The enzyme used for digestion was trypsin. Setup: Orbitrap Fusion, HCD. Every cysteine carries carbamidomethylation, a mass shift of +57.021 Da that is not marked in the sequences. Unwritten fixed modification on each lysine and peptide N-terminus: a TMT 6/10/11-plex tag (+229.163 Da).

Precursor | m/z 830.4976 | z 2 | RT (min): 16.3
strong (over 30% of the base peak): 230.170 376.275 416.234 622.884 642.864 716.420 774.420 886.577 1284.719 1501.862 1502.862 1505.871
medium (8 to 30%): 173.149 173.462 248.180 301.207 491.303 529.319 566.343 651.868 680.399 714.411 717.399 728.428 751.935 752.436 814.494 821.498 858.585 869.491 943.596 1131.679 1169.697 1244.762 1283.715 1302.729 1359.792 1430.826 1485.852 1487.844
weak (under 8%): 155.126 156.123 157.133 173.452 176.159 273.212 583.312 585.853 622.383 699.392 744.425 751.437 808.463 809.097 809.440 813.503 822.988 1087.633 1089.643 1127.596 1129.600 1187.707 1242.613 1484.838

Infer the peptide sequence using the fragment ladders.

The precursor ion (m/z 830.4976, charge 2+) has a neutral mass of 1658.981 Da.

Here is the y series, read from the C-terminus and starting from water plus a proton (19.018):
y1 376.275: +357.257 = K(+229.16)
y2 491.303: +115.028 = D
y4 717.399: +226.096 = a gap consistent with E + P
y5 774.420: +57.021 = G
y6 1131.679: +357.259 = K(+229.16)
y7 1244.762: +113.083 = L/I
y8 1359.792: +115.030 = D
Gap from the last y ion to MH+: 300.20 = A with the terminal +229.16

Stepping through the b ions from the N-terminus, beginning from a proton (1.007):
b1 301.207: +300.200 = A with the terminal +229.16
b2 416.234: +115.027 = D
b3 529.319: +113.085 = L/I
b4 886.577: +357.258 = K(+229.16)
b5 943.596: +57.019 = G
b7 1169.697: +226.101 = a gap consistent with E + P
b8 1284.719: +115.022 = D
From the last b ion up to MH+ less water: 357.26 = K(+229.16)

Putting the steps together: ADLKG[gap 226.101]DK. This is not a full sequence. Each L may be isoleucine.

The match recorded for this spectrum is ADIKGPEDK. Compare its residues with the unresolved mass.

226.101: PE, 226.095 by calculation
The peptide's calculated mass is 1658.981 Da.

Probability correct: 0.99
Ion assignments: y1 (376.275); b8 (1284.719); y7^2+ (622.884); tag ion (230.170); y5 (774.420); b2 (416.234); b4 (886.577); b8^2+ (642.864); y7 (1244.762); prec-H2O^2+ (821.498); b5 (943.596); y6 (1131.679); y8^2+ (680.399); y4 (717.399); y2 (491.303); b3 (529.319); b7 (1169.697); y6^2+ (566.343); b1 (301.207); y8 (1359.792); a4 (858.585); a1 (273.212); y4-H2O (699.392)